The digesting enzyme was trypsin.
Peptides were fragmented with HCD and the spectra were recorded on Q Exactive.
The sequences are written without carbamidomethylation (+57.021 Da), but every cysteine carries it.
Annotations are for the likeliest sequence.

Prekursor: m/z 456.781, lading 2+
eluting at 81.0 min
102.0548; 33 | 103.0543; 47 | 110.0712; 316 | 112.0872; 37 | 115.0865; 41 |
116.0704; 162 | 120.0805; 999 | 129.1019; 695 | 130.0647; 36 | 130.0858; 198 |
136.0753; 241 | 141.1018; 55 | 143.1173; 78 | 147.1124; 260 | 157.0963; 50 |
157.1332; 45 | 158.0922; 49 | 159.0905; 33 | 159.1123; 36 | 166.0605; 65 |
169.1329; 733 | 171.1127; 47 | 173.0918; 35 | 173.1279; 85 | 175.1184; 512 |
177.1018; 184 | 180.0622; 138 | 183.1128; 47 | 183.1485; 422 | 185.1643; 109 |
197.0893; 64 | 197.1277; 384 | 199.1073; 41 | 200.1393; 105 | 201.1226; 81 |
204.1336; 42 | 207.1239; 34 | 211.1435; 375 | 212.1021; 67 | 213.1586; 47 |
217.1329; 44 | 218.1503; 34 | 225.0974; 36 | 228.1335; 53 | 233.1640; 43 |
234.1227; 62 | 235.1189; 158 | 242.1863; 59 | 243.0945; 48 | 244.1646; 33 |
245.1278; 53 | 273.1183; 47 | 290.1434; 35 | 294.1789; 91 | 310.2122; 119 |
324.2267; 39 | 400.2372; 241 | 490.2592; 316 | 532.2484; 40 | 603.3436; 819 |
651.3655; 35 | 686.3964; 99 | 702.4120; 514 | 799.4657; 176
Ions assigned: y1 = 175.1184; y2 = 290.1434; y4 = 490.2592; y5 = 603.3436; y6 = 702.4120; y7 = 799.4657; y7 2+ = 400.2372; b2 = 211.1435; b3 = 310.2122; y1-NH3 = 158.0922; y2-NH3 = 273.1183; a2 = 183.1485; immonium R-NH3 = 112.0872
Call: LPVLSLDR
Match confidence: 99%
Runners-up: none
Modifications: none
Theoretical neutral mass: 911.5440 Da
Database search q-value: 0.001
Observed mass: 911.547 Da